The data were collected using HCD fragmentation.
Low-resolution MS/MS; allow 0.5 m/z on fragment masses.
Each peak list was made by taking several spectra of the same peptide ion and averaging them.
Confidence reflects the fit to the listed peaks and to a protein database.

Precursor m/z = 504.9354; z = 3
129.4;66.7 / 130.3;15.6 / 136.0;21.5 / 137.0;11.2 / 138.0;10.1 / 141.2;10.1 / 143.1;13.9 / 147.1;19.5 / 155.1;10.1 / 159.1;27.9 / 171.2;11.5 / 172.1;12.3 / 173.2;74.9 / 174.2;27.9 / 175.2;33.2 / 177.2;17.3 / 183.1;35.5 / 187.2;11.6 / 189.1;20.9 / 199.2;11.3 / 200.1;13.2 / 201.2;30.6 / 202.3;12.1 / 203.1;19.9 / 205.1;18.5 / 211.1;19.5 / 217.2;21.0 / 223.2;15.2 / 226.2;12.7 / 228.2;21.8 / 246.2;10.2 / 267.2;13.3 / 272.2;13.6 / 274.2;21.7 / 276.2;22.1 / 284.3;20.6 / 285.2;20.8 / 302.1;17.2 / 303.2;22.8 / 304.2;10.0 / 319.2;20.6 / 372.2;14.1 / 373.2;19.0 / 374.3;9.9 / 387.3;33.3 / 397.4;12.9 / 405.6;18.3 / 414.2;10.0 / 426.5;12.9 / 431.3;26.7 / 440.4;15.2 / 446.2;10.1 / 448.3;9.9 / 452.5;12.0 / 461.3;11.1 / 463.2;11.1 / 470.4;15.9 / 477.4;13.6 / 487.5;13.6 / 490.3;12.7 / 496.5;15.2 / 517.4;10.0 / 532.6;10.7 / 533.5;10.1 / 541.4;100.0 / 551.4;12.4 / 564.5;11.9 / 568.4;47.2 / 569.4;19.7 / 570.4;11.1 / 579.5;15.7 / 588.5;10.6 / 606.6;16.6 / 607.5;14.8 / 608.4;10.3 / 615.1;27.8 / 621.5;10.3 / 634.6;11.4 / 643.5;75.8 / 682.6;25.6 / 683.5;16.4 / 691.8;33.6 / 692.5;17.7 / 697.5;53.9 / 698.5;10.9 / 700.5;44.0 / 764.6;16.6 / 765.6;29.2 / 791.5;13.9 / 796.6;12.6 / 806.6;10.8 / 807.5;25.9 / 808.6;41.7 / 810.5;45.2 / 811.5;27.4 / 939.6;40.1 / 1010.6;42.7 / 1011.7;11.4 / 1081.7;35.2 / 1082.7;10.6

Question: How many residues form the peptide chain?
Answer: 13 residues.

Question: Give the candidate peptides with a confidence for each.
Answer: LNGFAAELEHQRK
Confidence in the match: 0.99
Alternative assignments: none in contention

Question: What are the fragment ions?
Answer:
y9^2+: 541.4
y11^2+: 643.5
y5: 697.5
y4: 568.4
y6: 810.5
y12^2+: 700.5
y8: 1010.6
y7: 939.6
y9: 1081.7
y10^2+: 615.1
y6 M+1: 811.5
y3: 431.3
y2: 303.2
b2: 228.2
b3: 285.2
y4 M+1: 569.4
b2-NH3: 211.1
y1: 147.1
y7^2+: 470.4
b3-H2O: 267.2
y4-NH3: 551.4
y8 M+1: 1011.7
y5 M+1: 698.5
y9 M+1: 1082.7

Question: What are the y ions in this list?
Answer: y1, y2, y3, y4, y5, y6, y7, y8, y9, y10, y11 and y12.

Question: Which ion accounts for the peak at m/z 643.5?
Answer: The peak at m/z 643.5 is assigned to y11^2+, which represents the last 11 residues (GFAAELEHQRK), charge 2+.

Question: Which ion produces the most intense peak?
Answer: For m/z 541.4, the assignment is y9^2+: the last 9 residues (AAELEHQRK), charge 2+.